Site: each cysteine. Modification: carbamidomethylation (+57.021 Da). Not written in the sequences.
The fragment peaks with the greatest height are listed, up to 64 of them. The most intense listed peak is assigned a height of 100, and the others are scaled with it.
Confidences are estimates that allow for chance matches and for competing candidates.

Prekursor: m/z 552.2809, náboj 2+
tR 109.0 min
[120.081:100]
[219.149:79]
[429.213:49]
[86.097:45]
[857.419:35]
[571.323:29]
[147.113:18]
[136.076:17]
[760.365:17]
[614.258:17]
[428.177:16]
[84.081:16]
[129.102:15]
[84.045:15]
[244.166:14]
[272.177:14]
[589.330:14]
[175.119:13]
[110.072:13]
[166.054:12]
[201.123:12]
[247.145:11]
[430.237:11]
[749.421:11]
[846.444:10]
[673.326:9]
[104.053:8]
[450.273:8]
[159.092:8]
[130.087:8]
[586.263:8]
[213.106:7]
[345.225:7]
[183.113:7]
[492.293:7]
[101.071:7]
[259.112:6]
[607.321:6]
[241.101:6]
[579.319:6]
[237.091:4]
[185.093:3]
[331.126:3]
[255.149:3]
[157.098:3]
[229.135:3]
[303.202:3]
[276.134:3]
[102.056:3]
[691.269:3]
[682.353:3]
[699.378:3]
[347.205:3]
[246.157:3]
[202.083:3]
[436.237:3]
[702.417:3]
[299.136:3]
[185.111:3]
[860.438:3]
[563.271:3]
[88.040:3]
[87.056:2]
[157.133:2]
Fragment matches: E-H2O immonium at 84.045, K-NH3 immonium at 84.081, N immonium at 87.056, E immonium at 102.056, F immonium at 120.081, y1-H2O+ at 129.102, y1-NH3+ at 130.087, y1+ at 147.113, internal PS-CO at 157.098, W immonium at 159.092, internal PS at 185.093, internal SN at 202.083, a2+ at 219.149, b2-H2O+ at 229.135, y2+ at 244.166, b2+ at 247.145, internal PSN at 299.136, internal SNE at 331.126, internal PSNE at 428.177, y7++ at 429.213, internal PSNEW at 614.258, y5+ at 673.326, y6+ at 760.365, y7+ at 857.419
Candidate: VFPSNEWPK, very high
Molecular formula: C53H74N12O14 | Monoisotopic mass: 1102.5447 Da | Precursor error: +2.3 ppm | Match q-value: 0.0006 | Neutral mass: 1102.547 Da | Stretches of unproven order: V1-F2, N5-W7

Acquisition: Recorded for this sample: organism: Helicobacter pylori. Protease: trypsin.